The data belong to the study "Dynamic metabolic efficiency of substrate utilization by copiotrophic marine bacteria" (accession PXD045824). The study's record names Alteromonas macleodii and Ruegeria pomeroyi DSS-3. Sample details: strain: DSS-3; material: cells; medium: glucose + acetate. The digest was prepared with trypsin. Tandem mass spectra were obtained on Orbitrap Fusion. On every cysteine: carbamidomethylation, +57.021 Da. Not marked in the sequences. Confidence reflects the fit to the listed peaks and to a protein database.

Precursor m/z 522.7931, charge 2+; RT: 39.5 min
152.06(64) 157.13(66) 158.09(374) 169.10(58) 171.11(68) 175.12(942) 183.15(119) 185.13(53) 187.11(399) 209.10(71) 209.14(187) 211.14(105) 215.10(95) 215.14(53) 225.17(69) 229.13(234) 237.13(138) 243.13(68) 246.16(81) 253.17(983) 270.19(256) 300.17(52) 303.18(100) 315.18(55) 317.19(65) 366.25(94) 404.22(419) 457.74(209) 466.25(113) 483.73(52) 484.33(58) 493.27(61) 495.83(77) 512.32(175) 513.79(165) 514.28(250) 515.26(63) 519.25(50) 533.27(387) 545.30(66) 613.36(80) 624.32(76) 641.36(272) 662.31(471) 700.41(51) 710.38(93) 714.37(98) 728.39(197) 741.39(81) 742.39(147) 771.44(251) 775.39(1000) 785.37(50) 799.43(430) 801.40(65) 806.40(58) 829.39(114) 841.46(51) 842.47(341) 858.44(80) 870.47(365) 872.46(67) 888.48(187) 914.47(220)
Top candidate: LRIEESAAR
Assignment confidence: very high, 99%
Other contenders: none in contention
Formula: C43H77N15O15
Error: -0.7 ppm
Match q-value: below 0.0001
Source protein: Methylmalonyl-CoA mutase (SPO1105, Q5LUE9)
Location: 431-439
Taxon: Ruegeria pomeroyi
Ions assigned: 775.39 y7+, 253.17 b2-NH3+, 175.12 y1+, 662.31 y6+, 799.43 b7+, 404.22 y4+, 533.27 y5+, 158.09 y1-NH3+, 870.47 b8+, 842.47 a8+, 641.36 b5+, 270.19 b2+, 771.44 a7+, 514.28 p-NH3++, 229.13 y2-NH3+, 914.47 y8-NH3+, 457.74 y8-NH3++, 728.39 b6+, 512.32 b4+, 513.79 p-H2O++, 466.25 y8++, 366.25 b3-NH3+, 710.38 b6-H2O+, 246.16 y2+, 613.36 a5+, 243.13 internal-IE, 317.19 y3+, 515.26 y5-H2O+, 484.33 a4+, 215.14 internal-IE-CO, 300.17 y3-NH3+